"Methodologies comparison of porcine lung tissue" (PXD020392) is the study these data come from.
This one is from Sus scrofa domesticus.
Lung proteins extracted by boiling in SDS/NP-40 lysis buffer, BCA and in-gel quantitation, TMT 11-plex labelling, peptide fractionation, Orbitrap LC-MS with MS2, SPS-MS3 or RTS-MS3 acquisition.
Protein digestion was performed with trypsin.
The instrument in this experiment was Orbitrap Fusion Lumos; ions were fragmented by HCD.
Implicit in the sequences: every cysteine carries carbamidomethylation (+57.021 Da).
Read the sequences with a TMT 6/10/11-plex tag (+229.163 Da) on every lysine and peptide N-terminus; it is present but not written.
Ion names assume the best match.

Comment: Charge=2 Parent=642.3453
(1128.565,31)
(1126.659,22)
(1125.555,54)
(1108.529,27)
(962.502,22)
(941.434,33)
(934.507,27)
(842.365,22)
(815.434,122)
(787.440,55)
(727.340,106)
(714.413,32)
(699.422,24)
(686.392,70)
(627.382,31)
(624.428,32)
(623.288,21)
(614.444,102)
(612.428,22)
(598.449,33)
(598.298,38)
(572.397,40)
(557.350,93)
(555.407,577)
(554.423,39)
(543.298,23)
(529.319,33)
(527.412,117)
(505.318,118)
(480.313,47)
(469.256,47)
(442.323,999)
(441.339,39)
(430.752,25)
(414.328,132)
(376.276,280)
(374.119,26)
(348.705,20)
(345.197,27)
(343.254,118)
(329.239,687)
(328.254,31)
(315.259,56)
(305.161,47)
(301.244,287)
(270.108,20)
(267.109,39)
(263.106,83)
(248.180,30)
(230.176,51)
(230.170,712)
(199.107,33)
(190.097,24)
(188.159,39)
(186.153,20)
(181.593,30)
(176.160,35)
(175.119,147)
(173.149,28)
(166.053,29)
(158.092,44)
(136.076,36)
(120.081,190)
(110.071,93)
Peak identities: y1+ 175.119, y3+ 469.256, y4+ 598.298, y5+ 727.340, y6+ 842.365, y7+ 941.434, b1+ 343.254, b2+ 442.323, b3+ 557.350, b4+ 686.392, b5+ 815.434, b6+ 962.502, y1-NH3+ 158.092, y2-NH3+ 305.161, a1+ 315.259, a2+ 414.328, a5+ 787.440, a6+ 934.507, int DEE 374.119, immonium F 120.081, tag ion 230.170
Peptide candidates:
1. LVDEEFFR	almost certain, 99%
Mods: only the fixed ones; Formula: C57[13C]4H91N12[15N]O17; Monoisotopic mass: 1282.6760 Da; Share of listed intensity explained: 48%; Backbone bonds with an ion: 7 of 7; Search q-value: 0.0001; Measured neutral mass: 1282.676 Da; Residues whose order the peaks leave open: none